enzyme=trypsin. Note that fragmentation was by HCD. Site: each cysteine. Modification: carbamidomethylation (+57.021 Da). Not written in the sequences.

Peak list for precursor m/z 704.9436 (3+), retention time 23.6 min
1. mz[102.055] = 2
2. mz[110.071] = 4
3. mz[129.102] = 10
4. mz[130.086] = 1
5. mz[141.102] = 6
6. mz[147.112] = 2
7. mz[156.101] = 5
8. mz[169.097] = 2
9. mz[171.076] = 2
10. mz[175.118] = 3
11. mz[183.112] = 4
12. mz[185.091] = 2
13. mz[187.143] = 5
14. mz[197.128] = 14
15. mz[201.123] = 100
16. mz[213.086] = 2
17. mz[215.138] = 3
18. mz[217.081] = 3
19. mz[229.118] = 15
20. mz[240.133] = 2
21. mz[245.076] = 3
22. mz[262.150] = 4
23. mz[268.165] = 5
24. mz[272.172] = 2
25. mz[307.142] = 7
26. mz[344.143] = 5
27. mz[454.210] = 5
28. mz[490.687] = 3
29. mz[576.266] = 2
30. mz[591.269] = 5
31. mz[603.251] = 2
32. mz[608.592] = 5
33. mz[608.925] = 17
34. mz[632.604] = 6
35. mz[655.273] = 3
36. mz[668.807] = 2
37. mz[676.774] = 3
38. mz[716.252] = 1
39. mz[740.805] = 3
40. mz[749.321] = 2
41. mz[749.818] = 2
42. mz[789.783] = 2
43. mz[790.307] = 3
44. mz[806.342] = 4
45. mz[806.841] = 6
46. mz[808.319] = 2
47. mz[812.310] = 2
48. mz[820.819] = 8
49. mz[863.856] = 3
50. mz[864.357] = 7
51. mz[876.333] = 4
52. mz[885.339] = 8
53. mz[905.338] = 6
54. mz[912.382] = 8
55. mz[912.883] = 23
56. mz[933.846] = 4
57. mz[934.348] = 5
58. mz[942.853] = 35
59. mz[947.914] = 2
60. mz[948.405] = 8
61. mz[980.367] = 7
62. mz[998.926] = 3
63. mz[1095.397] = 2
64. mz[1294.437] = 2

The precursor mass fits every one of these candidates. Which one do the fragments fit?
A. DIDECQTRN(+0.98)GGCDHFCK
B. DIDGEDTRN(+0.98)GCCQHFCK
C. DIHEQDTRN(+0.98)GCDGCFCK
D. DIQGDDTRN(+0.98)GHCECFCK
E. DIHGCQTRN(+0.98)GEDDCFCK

A fits best.

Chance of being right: 0.99
Peak assignments: 201.123 -> a2, 942.853 -> y15²⁺, 229.118 -> b2, 129.102 -> y1-H2O, 885.339 -> y14²⁺, 820.819 -> y13²⁺, 307.142 -> y2, 980.367 -> y8, 905.338 -> y7-H2O, 934.348 -> y15-NH3²⁺, 591.269 -> y4, 454.210 -> y3, 344.143 -> b3, 933.846 -> y15-H2O²⁺, 876.333 -> y14-H2O²⁺, 110.071 -> imm(H), 217.081 -> int DE-CO, 245.076 -> int DE, 676.774 -> y11²⁺, 740.805 -> y12²⁺, 490.687 -> y8²⁺, 147.112 -> y1, 102.055 -> imm(E), 1095.397 -> y9, 812.310 -> y13-NH3²⁺, 130.086 -> y1-NH3